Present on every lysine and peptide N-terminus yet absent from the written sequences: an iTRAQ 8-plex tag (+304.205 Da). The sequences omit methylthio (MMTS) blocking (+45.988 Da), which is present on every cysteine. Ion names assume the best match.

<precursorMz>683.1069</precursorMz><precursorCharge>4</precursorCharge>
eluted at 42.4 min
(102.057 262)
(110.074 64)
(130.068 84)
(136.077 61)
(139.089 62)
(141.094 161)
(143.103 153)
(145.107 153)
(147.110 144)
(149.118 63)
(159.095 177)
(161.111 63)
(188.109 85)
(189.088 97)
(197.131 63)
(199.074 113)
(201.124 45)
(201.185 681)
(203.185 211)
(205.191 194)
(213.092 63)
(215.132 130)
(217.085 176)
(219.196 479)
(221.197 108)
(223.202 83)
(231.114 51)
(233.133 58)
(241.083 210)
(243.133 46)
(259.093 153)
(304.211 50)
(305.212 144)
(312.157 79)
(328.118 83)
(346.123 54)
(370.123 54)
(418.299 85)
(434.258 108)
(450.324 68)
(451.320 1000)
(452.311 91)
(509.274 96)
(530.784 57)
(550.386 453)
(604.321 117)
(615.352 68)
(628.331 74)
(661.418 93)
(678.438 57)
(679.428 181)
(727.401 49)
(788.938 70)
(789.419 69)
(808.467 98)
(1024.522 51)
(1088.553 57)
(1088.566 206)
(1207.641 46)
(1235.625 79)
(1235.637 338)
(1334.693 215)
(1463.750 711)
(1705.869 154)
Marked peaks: y1+ +K 451.32, y2+ +V 550.39, y3+ +E 679.43, y4+ +E 808.47, b1+ +E 434.26, b7++ 509.27, b8+ +A 1088.57, b9+ +F 1235.64, b10+ +V 1334.69, b11+ +E 1463.75, b13+ +LE 1705.87, y3-H2O+ 661.42, b4-NH3+ 727.40, a9+ 1207.64, int(ESE) 346.12, cleaved tag 305.21
Rank 1: EGRPSGEAFVELESEEEVK
Probability: 0.99
Modifications: only the fixed ones | Precursor mass error: -1.2 ppm | Intensity explained: 41% | Backbone bonds with an ion: 11 of 18 | Observed mass: 2728.398 Da | Residues whose order the peaks leave open: G2-E7, L12-E13, S14-E15

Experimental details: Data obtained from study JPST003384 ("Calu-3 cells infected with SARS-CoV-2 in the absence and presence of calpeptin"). Sample organism: Homo sapiens. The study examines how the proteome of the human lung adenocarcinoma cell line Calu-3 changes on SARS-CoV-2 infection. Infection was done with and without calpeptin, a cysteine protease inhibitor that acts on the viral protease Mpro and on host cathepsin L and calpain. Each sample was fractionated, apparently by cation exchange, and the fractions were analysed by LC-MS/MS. Sample conditions: strain: Calu-3; material: cells. The proteins were cleaved with trypsin. Which instrument? TripleTOF 5600.